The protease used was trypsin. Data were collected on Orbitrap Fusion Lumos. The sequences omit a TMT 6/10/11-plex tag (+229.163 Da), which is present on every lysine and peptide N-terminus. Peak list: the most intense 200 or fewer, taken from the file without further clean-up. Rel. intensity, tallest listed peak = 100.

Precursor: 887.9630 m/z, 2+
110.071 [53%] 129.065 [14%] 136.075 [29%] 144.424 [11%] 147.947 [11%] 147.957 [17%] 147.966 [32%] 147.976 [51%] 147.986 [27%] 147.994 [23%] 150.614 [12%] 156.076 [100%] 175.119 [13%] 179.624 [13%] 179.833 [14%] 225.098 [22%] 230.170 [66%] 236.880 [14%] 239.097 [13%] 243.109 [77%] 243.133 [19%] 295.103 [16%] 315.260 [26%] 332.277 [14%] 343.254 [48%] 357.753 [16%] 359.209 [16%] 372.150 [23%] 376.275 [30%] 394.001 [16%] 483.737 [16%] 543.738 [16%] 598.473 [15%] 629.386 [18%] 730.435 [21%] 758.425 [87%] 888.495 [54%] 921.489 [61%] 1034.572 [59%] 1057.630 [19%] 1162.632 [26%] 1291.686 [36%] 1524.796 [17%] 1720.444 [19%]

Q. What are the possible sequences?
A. LGTQEYLQQLESH
Estimated confidence: 99%

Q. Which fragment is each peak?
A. y1 (156.08), y2 (243.11), y3 (372.15), b1 (343.25), b4 (629.39), b5 (758.43), b6 (921.49), b7 (1034.57), b8 (1162.63), y2-H2O (225.10), a1 (315.26), internal-LE (243.13), imm. H (110.07), imm. Y (136.08), whole tag (230.17)

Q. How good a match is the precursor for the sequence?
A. The calculated value is m/z 887.9623, and the resulting error is +0.8 ppm.

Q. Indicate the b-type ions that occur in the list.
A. b1, b4, b5, b6, b7 and b8.

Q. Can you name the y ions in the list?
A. y1, y2 and y3.

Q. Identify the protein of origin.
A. Enhancer of mRNA-decapping protein 4 (EDC4, A0A8C0SNP9), residues 1209 to 1221.